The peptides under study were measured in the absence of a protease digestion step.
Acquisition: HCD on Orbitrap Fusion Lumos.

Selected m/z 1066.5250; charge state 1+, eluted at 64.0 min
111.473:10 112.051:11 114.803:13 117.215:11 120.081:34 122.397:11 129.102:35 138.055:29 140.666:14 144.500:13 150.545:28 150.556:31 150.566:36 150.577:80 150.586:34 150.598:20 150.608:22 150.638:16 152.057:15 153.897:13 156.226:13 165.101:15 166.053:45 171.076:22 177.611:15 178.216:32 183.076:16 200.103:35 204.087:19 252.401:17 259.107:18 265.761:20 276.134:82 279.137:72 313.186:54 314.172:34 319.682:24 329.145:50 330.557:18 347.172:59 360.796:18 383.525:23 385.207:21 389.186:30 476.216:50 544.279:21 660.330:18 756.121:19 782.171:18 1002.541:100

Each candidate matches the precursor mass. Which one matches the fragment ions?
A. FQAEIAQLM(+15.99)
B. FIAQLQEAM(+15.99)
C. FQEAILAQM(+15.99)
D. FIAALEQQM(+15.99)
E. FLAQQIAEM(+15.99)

FQAEIAQLM(+15.99), option A. Matched b and y ion counts: 6 for A, 1 for B, 3 for C, 1 for D and 1 for E.

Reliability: confident
Peak identities:
166.053 → y1+
279.137 → y2+
276.134 → b2+
347.172 → b3+
476.216 → b4+
660.330 → b6+
389.186 → y3-H2O+
313.186 → int IAQ
314.172 → int AEI
329.145 → int QAE
385.207 → int AEIA
120.081 → imm F